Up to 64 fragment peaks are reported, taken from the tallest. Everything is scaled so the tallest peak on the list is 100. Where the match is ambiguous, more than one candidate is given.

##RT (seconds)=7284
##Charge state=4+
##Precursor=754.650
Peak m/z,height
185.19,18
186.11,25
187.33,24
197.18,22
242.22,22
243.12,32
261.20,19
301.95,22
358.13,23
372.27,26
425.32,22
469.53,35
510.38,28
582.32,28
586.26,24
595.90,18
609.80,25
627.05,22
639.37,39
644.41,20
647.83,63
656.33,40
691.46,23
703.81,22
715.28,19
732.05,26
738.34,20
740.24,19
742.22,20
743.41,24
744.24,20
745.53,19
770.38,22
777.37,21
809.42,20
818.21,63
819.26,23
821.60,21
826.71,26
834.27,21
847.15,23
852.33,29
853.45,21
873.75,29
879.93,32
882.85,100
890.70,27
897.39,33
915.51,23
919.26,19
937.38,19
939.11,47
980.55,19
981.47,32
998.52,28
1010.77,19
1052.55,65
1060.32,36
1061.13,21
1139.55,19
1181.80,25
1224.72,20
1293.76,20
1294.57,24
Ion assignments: none
What it could be: none found
Observed mass: 3014.571 Da

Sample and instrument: Species in the dataset: Homo sapiens and Mus musculus. The study asks whether disrupting selenocysteine metabolism upstream of GPX4 drives oxidative cell death, measuring protein S-cysteinylation. PSTK-knockout human HT-1080 cells and Txnrd1-knockout mouse Pfa1 cells were treated with or without buthionine sulfoximine to deplete glutathione, in the presence of liproxstatin-1, and cysteinylated, NEM-capped and unmodified cysteines were quantified in the same run. Recorded for this sample: extract: in-gel tryptic digest. Digest: trypsin. Which instrument and fragmentation? Orbitrap Fusion Lumos and HCD. Low-resolution MS/MS; allow 0.5 m/z on fragment masses.